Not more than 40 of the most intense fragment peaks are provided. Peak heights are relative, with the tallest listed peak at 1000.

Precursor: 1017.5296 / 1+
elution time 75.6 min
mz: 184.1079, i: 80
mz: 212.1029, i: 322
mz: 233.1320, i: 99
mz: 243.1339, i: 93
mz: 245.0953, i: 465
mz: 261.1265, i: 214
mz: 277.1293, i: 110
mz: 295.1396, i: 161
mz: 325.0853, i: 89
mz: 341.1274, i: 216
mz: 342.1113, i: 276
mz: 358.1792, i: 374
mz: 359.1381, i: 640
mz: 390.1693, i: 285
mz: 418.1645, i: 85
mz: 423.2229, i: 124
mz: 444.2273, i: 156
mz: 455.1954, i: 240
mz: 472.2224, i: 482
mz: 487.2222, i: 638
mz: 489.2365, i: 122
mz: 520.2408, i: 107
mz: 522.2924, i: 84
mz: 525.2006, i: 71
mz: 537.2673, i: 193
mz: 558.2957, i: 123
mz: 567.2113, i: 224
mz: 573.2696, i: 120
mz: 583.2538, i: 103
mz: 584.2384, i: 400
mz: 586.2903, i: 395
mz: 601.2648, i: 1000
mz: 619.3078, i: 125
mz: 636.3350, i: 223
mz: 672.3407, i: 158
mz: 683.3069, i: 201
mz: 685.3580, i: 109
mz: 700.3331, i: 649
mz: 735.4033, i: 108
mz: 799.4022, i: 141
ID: NPM[Oxidation]LEVVSL, probability 99%
Elemental formula: C44H76N10O15S; Precursor mass error: +1.1 ppm; Bond coverage: 6 of 8; Source protein: Lecithin retinol acyltransferase (LRAT, O95237); Protein positions: 3-11; Measured neutral mass: 1016.522 Da
Marked peaks:
- 184.1079: a2
- 212.1029: b2
- 233.1320: int M[Oxidation]L-CO
- 243.1339: int LE
- 245.0953: int PM[Oxidation]
- 261.1265: int M[Oxidation]L
- 295.1396: b3-CH4SO
- 358.1792: int PM[Oxidation]L
- 359.1381: b3
- 390.1693: int M[Oxidation]LE
- 444.2273: a4
- 455.1954: b4-NH3
- 472.2224: b4
- 487.2222: int PM[Oxidation]LE
- 489.2365: int M[Oxidation]LEV
- 537.2673: b5-CH4SO
- 573.2696: a5
- 583.2538: b5-H2O
- 584.2384: b5-NH3
- 586.2903: int PM[Oxidation]LEV
- 601.2648: b5
- 636.3350: b6-CH4SO
- 672.3407: a6
- 683.3069: b6-NH3
- 685.3580: int PM[Oxidation]LEVV
- 700.3331: b6
- 735.4033: b7-CH4SO
- 799.4022: b7

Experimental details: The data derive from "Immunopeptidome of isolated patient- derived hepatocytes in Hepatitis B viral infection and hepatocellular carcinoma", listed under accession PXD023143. The sample under study is from Homo sapiens. Experimental condition: extract: HLA-I bound peptides (immunoprecipitation). No digest: the peptides were measured without adding a protease. Spectra were acquired by HCD fragmentation; the instrument was Orbitrap Fusion Lumos.